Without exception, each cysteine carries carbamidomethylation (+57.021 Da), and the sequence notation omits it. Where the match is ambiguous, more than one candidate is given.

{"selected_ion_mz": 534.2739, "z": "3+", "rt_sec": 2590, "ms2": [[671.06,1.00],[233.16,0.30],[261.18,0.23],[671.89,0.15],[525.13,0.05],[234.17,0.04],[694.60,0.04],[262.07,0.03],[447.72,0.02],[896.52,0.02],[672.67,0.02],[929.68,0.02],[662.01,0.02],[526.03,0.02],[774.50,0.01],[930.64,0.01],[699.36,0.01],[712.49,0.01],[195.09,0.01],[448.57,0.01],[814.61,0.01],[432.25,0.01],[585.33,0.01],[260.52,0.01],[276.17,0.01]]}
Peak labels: 525.13 y9^2+ | 671.06 y12^2+ +PGH | 261.18 b2 +FI | 233.16 a2
Suggested sequence: FIPGHEDEMIATIK (prob. 0.90)
Formula: C72H113N17O22S
Calculated mass: 1599.7967 Da
Share of listed intensity explained: 76%
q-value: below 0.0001

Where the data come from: Biological source: Cutibacterium granulosum DSM 20700. The digesting enzyme was trypsin. Instrument used: Orbitrap Fusion Lumos. Fragmentation used: CID. Low-resolution MS/MS; allow 0.5 m/z on fragment masses.